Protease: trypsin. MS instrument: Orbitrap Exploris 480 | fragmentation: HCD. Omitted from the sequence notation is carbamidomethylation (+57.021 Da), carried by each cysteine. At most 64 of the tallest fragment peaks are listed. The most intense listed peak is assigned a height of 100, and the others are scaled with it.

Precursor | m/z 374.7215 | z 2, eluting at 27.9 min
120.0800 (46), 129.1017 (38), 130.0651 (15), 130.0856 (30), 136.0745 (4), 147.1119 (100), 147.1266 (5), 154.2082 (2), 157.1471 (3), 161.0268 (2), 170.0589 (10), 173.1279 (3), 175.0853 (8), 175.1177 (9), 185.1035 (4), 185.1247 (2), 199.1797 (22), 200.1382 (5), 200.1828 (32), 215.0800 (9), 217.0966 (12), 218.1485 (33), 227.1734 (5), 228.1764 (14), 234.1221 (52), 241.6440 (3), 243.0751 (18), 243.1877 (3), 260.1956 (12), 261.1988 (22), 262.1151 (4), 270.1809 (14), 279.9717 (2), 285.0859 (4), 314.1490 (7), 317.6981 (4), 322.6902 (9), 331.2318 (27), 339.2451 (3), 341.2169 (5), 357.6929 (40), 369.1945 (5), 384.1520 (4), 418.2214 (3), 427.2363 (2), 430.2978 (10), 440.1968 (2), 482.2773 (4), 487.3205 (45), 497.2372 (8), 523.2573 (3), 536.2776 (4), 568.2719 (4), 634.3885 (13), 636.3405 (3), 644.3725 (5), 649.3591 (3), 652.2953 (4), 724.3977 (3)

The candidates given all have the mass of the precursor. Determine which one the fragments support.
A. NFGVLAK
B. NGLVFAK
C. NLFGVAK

Option A, NFGVLAK. A count of matched b and y ions gives 8 for A, 4 for B and 4 for C.

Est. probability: 99%
Fragment ions:
120.0800 → immonium F
129.1017 → y1-H2O
130.0856 → y1-NH3
147.1119 → y1
200.1382 → y2-H2O
218.1485 → y2
234.1221 → a2
262.1151 → b2
270.1809 → GVL internal
317.6981 → y6^2+
331.2318 → y3
341.2169 → GVLA internal
430.2978 → y4
487.3205 → y5
634.3885 → y6